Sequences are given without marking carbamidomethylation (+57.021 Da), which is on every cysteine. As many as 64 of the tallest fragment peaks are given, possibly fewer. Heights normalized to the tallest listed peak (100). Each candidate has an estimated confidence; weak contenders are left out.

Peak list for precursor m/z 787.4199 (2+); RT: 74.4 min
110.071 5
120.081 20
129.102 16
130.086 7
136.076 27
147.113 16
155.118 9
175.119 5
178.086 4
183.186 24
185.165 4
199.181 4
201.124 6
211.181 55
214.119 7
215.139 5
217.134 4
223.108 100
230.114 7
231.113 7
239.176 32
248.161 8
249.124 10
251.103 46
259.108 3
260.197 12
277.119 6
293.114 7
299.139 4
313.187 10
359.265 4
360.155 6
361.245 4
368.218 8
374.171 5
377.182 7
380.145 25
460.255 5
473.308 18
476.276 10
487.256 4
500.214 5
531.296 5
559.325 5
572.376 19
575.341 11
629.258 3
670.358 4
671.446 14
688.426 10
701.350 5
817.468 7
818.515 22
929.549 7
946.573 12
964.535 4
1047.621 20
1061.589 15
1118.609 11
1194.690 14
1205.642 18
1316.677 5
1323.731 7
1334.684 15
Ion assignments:
  147.113 y1
  260.197 y2
  359.265 y3
  473.308 y4
  572.376 y5
  671.446 y6
  818.515 y7
  946.573 y8
  1047.621 y9
  1194.690 y10
  1323.731 y11
  251.103 b2
  380.145 b3
  129.102 y1-18
  130.086 y1-17
  929.549 y8-17
  223.108 a2
  214.119 int. VN
  230.114 int. TQ
  231.113 int. FT-18
  249.124 int. FT
  259.108 int. EF-18
  277.119 int. EF
  293.114 int. YE
  313.187 int. VVN
  377.182 int. FTQ
  460.255 int. FVVN
  120.081 Imm-F
  136.076 Imm-Y
Candidates, best first:
- SYEFTQFVVNVLK	0.99
Modifications: none | Chemical formula: C75H112N16O21 | Calculated mass: 1572.8188 Da | Cleavages seen: 11 of 12 | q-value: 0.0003 | Precursor neutral mass: 1572.825 Da | Order not fixed by the main ion series: S1-Y2

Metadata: The protein sample was treated with trypsin for digestion. Fragmentation was carried out by HCD, with Orbitrap Exploris 480 as the instrument.